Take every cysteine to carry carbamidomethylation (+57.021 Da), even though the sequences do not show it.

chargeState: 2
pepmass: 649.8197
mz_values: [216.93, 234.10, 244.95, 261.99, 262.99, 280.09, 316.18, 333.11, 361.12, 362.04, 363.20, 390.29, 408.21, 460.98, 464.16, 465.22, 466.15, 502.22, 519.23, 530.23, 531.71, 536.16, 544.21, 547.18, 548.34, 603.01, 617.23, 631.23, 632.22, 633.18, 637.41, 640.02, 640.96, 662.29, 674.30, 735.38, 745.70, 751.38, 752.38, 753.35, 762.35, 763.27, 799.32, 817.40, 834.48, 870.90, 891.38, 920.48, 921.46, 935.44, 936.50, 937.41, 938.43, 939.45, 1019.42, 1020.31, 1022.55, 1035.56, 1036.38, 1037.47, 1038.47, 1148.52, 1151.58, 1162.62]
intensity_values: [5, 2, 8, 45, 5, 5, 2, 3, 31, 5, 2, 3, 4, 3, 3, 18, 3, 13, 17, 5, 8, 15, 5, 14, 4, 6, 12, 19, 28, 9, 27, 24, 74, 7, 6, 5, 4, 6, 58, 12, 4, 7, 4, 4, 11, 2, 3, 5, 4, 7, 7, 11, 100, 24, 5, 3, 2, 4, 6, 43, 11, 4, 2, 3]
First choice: FNVWDTAGQEK(+4)
Probability correct: 0.99
Not ruled out: nothing close
Chemical formula: C58H79[2H]4N15O19 | Explained intensity: 70% | Backbone bonds with an ion: 10 of 10 | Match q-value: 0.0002 | Organism: Homo sapiens | Precursor neutral mass: 1297.625 Da
Fragment assignments: 938.43 -> y8+ | 640.96 -> parent-H2O++ | 752.38 -> y7+ | 261.99 -> b2+ | 1037.47 -> y9+ | 361.12 -> b3+ | 637.41 -> y6+ | 939.45 -> y8+ 13C | 465.22 -> y4+ | 536.16 -> y5+ | 547.18 -> b4+ | 753.35 -> y7+ 13C | 834.48 -> b7+ | 1038.47 -> y9+ 13C | 244.95 -> b2-NH3+ | 763.27 -> b6+ | 662.29 -> b5+ | 920.48 -> y8-H2O+ | 280.09 -> y2+ | 530.23 -> b4-NH3+ | 362.04 -> b3+ 13C | 1019.42 -> b9+ | 548.34 -> b4+ 13C | 408.21 -> y3+ | 1148.52 -> b10+ | 817.40 -> b7-NH3+ | 466.15 -> y4+ 13C | 1020.31 -> b9+ 13C | 891.38 -> b8+ | 390.29 -> y3-H2O+ | 333.11 -> a3+ | 1151.58 -> y10+ | 234.10 -> a2+

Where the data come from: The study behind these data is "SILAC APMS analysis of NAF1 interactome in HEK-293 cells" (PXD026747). The origin of the sample is Homo sapiens. Recorded for this sample: strain: Flp-In T-REx 293; material: cells; time: 3 h induction. The proteins underwent trypsin digestion. The instrument in this experiment was LTQ Orbitrap Elite. Fragment tolerance: 0.5 m/z.